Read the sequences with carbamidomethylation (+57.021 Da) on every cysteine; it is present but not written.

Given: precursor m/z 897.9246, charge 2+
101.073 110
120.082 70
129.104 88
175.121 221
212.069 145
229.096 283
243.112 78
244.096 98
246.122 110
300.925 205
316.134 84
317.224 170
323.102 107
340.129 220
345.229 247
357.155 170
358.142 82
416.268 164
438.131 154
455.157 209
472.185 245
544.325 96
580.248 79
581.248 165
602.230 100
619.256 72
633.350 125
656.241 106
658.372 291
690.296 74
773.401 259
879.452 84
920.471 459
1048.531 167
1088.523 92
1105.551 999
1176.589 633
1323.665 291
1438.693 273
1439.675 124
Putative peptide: NNQDFAGQFDNQAGLR (99%)
Modified residues: none
Molecular formula: C75H111N25O27
Calculated mass: 1793.8081 Da
Precursor mass error: +14.8 ppm
Intensity explained: 79%
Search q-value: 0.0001
Taxon: Carnobacterium maltaromaticum
Fragment annotation: 1105.551 = y_10; 1176.589 = y_11; 920.471 = y_8; 658.372 = y_6; 1323.665 = y_12; 229.096 = b_2; 1438.693 = y_13; 773.401 = y_7; 345.229 = y_3; 472.185 = b_4; 175.121 = y_1; 340.129 = b_3-NH3; 455.157 = b_4-NH3; 357.155 = b_3; 1048.531 = y_9; 416.268 = y_4; 212.069 = b_2-NH3; 101.073 = immonium Q; 602.230 = b_5-NH3; 244.096 = int(QD); 544.325 = y_5; 1088.523 = y_10-NH3; 358.142 = int(NQD); 243.112 = int(NQ); 690.296 = b_6; 619.256 = b_5; 120.082 = immonium F

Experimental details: Conditions of this sample: material: bacterial cells; medium: meat simulation medium; time: exponential growth phase. The digest was prepared with trypsin. Mass spectrometer: Q Exactive HF-X. Fragmentation method: HCD.